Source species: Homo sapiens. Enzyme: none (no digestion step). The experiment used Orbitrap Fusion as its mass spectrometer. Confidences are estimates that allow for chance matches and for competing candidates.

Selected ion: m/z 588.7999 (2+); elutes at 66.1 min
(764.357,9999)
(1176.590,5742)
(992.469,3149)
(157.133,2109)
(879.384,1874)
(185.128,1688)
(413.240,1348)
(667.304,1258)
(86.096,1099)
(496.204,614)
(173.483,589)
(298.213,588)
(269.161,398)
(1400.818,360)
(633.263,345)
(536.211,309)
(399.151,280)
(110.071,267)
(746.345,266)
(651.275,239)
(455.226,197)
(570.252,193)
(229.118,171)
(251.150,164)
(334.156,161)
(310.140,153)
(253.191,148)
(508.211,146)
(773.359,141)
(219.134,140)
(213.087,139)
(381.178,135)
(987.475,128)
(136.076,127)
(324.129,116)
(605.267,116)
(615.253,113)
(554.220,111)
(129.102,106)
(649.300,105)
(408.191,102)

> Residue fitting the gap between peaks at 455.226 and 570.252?
The step is 115.026; aspartate (D) has residue mass 115.027 and matches it.

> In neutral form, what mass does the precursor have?
The calculation (m/z − 1.00728) × 2 returns 1175.585 Da.

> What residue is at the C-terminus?
Leucine or isoleucine, i.e. L/I.

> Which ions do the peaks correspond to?
m/z 269.16: y2 +HL
m/z 455.23: y4 +AD
m/z 570.25: y5 +D
m/z 667.30: y6 +P
m/z 334.16: y6++
m/z 764.36: y7 +P
m/z 879.38: y8 +D
m/z 992.47: y9 +L
m/z 185.13: b2 +AI
m/z 298.21: b3 +L
m/z 413.24: b4 +D
m/z 251.15: y2-H2O
m/z 649.30: y6-H2O
m/z 746.35: y7-H2O
m/z 157.13: a2
m/z 1176.59: parent
m/z 213.09: int. DP
m/z 229.12: int. LD
m/z 310.14: int. DPP
m/z 324.13: int. ADH
m/z 381.18: int. PPDA
m/z 399.15: int. PDAD
m/z 496.20: int. PPDAD
m/z 536.21: int. PDADH
m/z 633.26: int. PPDADH
m/z 86.10: Imm-L/I
m/z 110.07: Imm-H

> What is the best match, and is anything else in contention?
AILDPPDADHL (prob. 99%)

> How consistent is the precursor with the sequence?
m/z (calc) = 588.7984; error = +2.5 ppm.

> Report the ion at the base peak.
The ion y7 gives the peak at m/z 764.357; it corresponds to the last 7 residues (PPDADHL), charge 1+.